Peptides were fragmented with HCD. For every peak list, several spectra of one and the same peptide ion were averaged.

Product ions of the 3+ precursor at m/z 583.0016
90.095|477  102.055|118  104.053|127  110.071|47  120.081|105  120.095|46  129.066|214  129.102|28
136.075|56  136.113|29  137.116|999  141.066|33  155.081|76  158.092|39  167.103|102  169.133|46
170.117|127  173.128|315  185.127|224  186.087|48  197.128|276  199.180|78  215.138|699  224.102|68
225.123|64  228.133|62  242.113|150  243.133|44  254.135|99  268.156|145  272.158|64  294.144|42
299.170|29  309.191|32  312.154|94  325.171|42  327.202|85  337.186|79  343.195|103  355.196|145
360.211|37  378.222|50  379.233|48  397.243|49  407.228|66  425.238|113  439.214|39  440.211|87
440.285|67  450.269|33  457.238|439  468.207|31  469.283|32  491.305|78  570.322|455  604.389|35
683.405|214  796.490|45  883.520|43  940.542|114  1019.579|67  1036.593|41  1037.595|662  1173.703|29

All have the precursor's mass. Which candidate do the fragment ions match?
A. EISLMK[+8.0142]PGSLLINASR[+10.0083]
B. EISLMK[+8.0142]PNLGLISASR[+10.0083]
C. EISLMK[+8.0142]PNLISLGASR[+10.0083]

Answer: A
The counts of b and y ions that match are 12 for A, 7 for B and 7 for C.

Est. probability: 0.99
Ion assignments: [(185.127, "y1"), (272.158, "y2"), (343.195, "y3"), (457.238, "y4"), (570.322, "y5"), (683.405, "y6"), (796.490, "y7"), (883.520, "y8"), (940.542, "y9"), (1037.595, "y10"), (1173.703, "y11"), (243.133, "b2"), (440.211, "y4-NH3"), (1019.579, "y10-H2O"), (225.123, "b2-H2O"), (312.154, "b3-H2O"), (425.238, "b4-H2O"), (102.055, "a1"), (215.138, "a2"), (155.081, "internal-PG"), (158.092, "internal-NA-CO"), (186.087, "internal-NA"), (224.102, "internal-PGS-H2O"), (228.133, "internal-IN"), (242.113, "internal-PGS"), (268.156, "internal-MK[+8.0142]"), (299.170, "internal-INA"), (355.196, "internal-PGSL"), (378.222, "internal-K[+8.0142]PGS"), (104.053, "immonium M")]